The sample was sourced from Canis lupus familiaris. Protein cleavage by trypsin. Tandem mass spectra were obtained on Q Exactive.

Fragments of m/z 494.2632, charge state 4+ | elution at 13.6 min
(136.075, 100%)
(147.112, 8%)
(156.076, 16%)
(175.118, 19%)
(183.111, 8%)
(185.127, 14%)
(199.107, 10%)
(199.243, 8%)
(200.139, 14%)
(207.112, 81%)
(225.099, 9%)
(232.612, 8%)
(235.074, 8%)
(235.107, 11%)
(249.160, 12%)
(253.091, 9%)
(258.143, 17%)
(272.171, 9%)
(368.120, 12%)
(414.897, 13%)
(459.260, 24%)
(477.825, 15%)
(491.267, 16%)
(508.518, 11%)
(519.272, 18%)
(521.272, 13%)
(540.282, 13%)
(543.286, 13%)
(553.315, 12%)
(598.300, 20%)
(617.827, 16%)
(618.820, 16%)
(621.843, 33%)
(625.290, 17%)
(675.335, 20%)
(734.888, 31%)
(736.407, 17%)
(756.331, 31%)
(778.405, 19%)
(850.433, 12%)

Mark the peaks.
136.075 = imm(Y), 207.112 = a2, 621.843 = y11++, 734.888 = y13++, 778.405 = y14++, 519.272 = y14+++, 736.407 = y7, 258.143 = y2-NH3, 185.127 = internal-LA, 414.897 = y11+++, 540.282 = y5, 850.433 = b16++, 553.315 = y10++, 235.107 = b2, 147.112 = y1

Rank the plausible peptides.
* AYLASPEHVNRPVHGAQK, near certain

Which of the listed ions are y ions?
y1, y5, y7, y10, y11, y13 and y14.

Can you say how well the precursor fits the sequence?
Theory gives m/z 494.2631; the error is then +0.3 ppm.

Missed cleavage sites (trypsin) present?
Missed sites: 0.

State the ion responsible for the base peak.
m/z 136.075 corresponds to imm(Y), i.e. the immonium ion of tyrosine.